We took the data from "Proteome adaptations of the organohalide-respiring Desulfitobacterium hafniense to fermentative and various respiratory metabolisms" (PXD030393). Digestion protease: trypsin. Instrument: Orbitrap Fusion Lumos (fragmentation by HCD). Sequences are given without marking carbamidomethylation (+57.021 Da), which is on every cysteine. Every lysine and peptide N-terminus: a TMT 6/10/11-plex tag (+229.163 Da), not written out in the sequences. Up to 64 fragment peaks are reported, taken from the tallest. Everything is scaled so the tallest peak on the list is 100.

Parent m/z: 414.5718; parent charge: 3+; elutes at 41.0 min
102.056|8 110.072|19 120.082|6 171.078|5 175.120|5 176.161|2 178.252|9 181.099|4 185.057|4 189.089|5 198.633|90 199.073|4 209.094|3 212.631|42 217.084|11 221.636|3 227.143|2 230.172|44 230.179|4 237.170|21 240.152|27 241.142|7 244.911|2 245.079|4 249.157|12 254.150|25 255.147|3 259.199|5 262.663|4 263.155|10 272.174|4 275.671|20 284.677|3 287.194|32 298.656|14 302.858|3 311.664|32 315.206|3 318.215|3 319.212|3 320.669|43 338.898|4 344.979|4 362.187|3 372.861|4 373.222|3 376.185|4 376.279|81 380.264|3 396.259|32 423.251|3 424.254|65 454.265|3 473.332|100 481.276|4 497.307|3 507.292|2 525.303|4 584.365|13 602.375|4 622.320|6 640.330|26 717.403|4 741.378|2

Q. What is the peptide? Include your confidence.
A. GHTDEPK
Assignment confidence: 99%

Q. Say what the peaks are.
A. {"immonium E": 102.056, "immonium H": 110.072, "internal TD-CO": 189.089, "internal TD-H2O": 199.073, "b2++": 212.631, "internal TD": 217.084, "tag ion": 230.172, "y2++": 237.170, "internal DE": 245.079, "b3-H2O++": 254.150, "a1": 259.199, "b3++": 263.155, "b1": 287.194, "b4-H2O++": 311.664, "b4++": 320.669, "b5-H2O++": 376.185, "y1": 376.279, "a2": 396.259, "b2": 424.254, "y2": 473.332, "a3": 497.307, "b3-H2O": 507.292, "b3": 525.303, "y3-H2O": 584.365, "y3": 602.375, "b4-H2O": 622.320, "b4": 640.330, "y4": 717.403}

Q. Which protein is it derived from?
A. DNA-directed RNA polymerase subunit alpha (rpoA, B8G1Z4), residues 89 to 95.

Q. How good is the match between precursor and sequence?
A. Expected m/z 414.5679; deviation +9.5 ppm.

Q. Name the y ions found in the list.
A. y1, y2, y3 and y4.

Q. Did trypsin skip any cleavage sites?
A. There are none.